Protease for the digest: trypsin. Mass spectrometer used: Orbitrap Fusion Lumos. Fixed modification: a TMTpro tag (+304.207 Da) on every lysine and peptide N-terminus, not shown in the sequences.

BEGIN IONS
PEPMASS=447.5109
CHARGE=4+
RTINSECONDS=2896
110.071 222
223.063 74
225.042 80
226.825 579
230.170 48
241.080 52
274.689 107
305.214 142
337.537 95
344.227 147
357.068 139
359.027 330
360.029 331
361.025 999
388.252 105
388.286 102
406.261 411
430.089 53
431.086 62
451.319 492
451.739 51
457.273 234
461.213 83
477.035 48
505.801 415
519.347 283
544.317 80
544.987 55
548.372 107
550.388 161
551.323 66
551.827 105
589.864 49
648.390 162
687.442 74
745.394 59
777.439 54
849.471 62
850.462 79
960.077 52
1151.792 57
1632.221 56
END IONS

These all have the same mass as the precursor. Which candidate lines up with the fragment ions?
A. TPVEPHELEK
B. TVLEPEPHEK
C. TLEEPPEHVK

Pick C, TLEEPPEHVK. Matched b and y ions by option: 2 for A, 2 for B and 11 for C.

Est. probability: 99%
Peak identities:
imm(H): 110.07
intact tag: 305.21
y6^3: 337.54
y3^2: 344.23
b1: 406.26
y1: 451.32
y5^2: 457.27
internal-PPEH: 461.21
y6^2: 505.80
b2: 519.35
y2: 550.39
b3: 648.39
y3: 687.44
b4: 777.44